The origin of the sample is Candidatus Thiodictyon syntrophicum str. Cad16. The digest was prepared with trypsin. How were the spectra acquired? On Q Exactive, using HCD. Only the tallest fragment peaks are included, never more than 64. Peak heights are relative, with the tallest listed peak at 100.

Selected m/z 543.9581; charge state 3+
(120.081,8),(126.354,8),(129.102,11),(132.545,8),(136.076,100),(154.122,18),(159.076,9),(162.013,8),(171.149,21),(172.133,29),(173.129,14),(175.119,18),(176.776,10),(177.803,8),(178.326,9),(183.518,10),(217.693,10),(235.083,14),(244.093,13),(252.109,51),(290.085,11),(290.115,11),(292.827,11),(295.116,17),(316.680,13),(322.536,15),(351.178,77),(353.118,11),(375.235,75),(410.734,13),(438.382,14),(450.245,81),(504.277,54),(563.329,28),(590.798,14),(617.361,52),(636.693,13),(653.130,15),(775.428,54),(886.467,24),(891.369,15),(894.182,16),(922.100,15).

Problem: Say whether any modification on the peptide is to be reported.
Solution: No, there is none to report.

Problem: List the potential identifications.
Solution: NHVVIYEGTLESLR
Match confidence: 99%

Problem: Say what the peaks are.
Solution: 175.119: y1; 375.235: y3; 504.277: y4; 617.361: y5; 775.428: y7; 252.109: b2; 351.178: b3; 450.245: b4; 563.329: b5; 886.467: y8-H2O; 235.083: b2-NH3; 159.076: internal-GT; 136.076: immonium Y

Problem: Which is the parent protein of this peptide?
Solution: Translation initiation factor IF-2 (infB, A0A2K8U6V3), residues 909 to 922.